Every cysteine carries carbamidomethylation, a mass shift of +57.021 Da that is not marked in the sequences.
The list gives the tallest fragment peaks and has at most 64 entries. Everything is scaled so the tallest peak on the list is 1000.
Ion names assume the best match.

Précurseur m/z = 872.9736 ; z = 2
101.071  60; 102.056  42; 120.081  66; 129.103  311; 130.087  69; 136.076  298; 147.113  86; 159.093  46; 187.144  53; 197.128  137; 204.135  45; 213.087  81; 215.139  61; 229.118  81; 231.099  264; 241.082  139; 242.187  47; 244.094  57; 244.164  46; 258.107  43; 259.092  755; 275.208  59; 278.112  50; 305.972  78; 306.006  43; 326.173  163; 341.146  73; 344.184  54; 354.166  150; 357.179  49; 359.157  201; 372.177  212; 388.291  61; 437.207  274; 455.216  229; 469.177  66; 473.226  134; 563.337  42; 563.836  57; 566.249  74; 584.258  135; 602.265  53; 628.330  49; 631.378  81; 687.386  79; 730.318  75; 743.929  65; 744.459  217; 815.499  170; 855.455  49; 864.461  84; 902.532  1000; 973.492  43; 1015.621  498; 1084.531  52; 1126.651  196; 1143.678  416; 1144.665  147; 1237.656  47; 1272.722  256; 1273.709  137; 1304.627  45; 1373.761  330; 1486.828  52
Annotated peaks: 147.113 [y1], 275.208 [y2], 388.291 [y3], 631.378 [y5], 744.459 [y6], 815.499 [y7], 902.532 [y8], 1015.621 [y9], 1143.678 [y10], 1272.722 [y11], 1373.761 [y12], 687.386 [y12 2+], 743.929 [y13 2+], 259.092 [b2], 372.177 [b3], 473.226 [b4], 602.265 [b5], 730.318 [b6], 129.103 [y1-H2O], 130.087 [y1-NH3], 1126.651 [y10-NH3], 563.337 [y10-H2O 2+], 241.082 [b2-H2O], 354.166 [b3-H2O], 455.216 [b4-H2O], 584.258 [b5-H2O], 102.056 [a1], 231.099 [a2], 344.184 [a3], 864.461 [precursor-NH3 2+], 187.144 [IT-CO internal], 197.128 [IT-H2O internal], 215.139 [IT internal], 242.187 [LK internal], 244.094 [NE internal], 258.107 [EQ internal], 341.146 [TEQ-H2O internal], 357.179 [LNE internal], 359.157 [TEQ internal], 101.071 [imm Q], 563.836 [y10-H2O 2+ iso1]
Rank 1: EEITEQISALNELKK
Estimated confidence: 0.99
PTMs: none | Elemental formula: C75H129N19O28 | Error: +4.1 ppm | Matched intensity: 78% | Bonds covered: 12 of 14 | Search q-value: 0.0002 | From protein: Formate acetyltransferase (plfB, Q189V5) | Organism: Clostridioides difficile | Neutral mass: 1743.933 Da | Residues whose order the peaks leave open: N11-E12

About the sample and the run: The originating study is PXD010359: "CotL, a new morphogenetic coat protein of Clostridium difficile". The sample was taken from Clostridioides difficile 630. Experimental condition: strain: 630; material: spores; extract: total spore proteins, urea 8 M. Peptides were generated by digestion with trypsin. These are HCD spectra acquired on Q Exactive HF.